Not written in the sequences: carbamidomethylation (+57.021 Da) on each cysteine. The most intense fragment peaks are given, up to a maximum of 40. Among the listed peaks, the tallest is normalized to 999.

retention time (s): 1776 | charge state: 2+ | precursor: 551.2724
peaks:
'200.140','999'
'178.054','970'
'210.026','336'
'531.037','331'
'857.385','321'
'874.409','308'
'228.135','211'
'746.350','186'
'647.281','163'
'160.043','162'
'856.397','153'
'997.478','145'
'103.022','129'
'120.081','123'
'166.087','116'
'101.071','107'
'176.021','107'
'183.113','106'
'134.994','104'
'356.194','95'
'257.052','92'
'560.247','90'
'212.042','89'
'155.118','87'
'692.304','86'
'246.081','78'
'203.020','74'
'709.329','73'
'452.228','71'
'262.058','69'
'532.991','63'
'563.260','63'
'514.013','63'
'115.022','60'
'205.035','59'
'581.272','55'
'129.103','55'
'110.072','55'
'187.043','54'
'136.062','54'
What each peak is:
166.087	y1
560.247	y4
647.281	y5
746.350	y6
874.409	y7
228.135	b2
356.194	b3
856.397	y7-H2O
857.385	y7-NH3
200.140	a2
452.228	internal-QVSH
101.071	immonium Q
110.072	immonium H
120.081	immonium F
Rank 1: NIQVSHQEF (secure, 99%)
Molecular formula: C48H72N14O16
Share of listed intensity explained: 46%
Backbone bonds with an ion: 5 of 8
Source protein: Programmed cell death 6-interacting protein (PDCD6IP, Q8WUM4)
Position in protein: 628-636
Measured neutral mass: 1100.530 Da
Termini: one end was not made by the enzyme

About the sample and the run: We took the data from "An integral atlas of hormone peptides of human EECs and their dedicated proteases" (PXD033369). The sample under study is from Homo sapiens. Conditions of this sample: genotype: PCSK2 knockout. Proteins were proteolysed with trypsin. Spectrometer: Orbitrap Exploris 480.